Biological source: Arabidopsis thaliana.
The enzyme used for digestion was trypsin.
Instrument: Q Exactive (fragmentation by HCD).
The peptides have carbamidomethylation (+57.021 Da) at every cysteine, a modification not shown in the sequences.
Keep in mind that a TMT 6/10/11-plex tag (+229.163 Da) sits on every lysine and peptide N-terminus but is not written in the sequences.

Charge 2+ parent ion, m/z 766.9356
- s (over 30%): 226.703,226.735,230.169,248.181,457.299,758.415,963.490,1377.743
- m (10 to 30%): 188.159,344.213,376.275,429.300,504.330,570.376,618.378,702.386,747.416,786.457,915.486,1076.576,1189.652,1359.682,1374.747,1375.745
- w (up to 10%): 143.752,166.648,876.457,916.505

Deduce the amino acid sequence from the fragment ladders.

Since the precursor at m/z 766.9356 has charge 2+, its neutral mass is 1531.857 Da.

In the y series, reading runs from the C-terminus and begins at water plus a proton (19.018):
y1 376.275: +357.257 = K(+229.16)
y2 504.330: +128.055 = Q
y3 618.378: +114.048 = N
y4 747.416: +129.038 = E
y5 876.457: +129.041 = E
y6 963.490: +87.033 = S
y7 1076.576: +113.086 = L/I
y8 1189.652: +113.076 = L/I
Difference between MH+ and the last y ion: 343.21 = N with the terminal +229.16

b-ion series, N-terminus onward, starting at 1.007 (a proton):
b1 344.213: +343.206 = N with the terminal +229.16
b2 457.299: +113.086 = L/I
b3 570.376: +113.077 = L/I
b5 786.457: +216.081 = maybe D + T, or E + S; order not shown
b6 915.486: +129.029 = E
Gap from the last b ion to MH+ - H2O: 599.37 = a stretch of undetermined residues

Peptide: NLLSEENQK | calculated mass: 1531.861 Da. The steps do not tell L from I, so the letters chosen there are not shown by the ladders.

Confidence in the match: 99%
Annotation: tag ion (230.169), b1 (344.213), y1 (376.275), a2 (429.300), b2 (457.299), y2 (504.330), b3 (570.376), y3 (618.378), y4 (747.416), p-NH3 2+ (758.415), b5 (786.457), y5 (876.457), b6 (915.486), b6 isotope (916.505), y6 (963.490), y7 (1076.576), y8 (1189.652)